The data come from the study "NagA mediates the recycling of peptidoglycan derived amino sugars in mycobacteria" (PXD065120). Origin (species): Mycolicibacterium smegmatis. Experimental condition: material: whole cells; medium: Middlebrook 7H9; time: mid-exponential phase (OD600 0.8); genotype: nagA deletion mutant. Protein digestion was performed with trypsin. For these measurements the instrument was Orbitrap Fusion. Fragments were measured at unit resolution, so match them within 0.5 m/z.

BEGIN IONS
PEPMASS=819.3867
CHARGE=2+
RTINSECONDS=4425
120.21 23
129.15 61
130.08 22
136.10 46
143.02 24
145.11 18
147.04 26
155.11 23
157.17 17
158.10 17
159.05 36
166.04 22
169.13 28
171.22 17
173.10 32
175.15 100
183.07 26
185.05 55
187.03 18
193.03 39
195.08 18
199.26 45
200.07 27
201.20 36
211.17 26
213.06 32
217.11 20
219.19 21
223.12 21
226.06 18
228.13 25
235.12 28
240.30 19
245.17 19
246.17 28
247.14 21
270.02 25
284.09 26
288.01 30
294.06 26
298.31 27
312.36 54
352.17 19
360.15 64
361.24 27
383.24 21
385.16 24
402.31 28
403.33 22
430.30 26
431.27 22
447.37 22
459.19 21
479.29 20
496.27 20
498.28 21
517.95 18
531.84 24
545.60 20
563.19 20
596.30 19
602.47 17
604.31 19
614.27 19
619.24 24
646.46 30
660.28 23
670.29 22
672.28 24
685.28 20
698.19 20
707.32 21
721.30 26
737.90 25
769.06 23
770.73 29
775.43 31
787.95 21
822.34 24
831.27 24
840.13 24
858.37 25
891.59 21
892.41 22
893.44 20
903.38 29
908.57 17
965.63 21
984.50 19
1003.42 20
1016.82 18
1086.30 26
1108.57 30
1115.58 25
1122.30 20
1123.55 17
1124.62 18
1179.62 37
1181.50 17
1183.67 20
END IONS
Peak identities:
175.15 → y1 +R
246.17 → y2 +A
430.30 → y4 +AL
660.28 → y6 +DD
775.43 → y7 +D
1108.57 → y9 +WM(ox)
1179.62 → y10 +A
213.06 → b2 +VL
360.15 → b3 +M(ox)
459.19 → b4 +V
157.17 → y1-H2O
228.13 → y2-H2O
195.08 → b2-H2O
185.05 → a2
159.05 → W immonium
Shortlist:
1. VLM(ox)VAWM(ox)DDDALAR (prob. 0.99)
Formula: C70H112N18O23S2
Monoisotopic mass: 1636.7589 Da
Precursor mass error: -0.0 ppm
Explained intensity: 21%
Cleavages seen: 9 of 13
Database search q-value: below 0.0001
Source protein: Phosphoribosyl-AMP cyclohydrolase (hisI, A0QX88)
Location: 31-44
Neutral mass: 1636.759 Da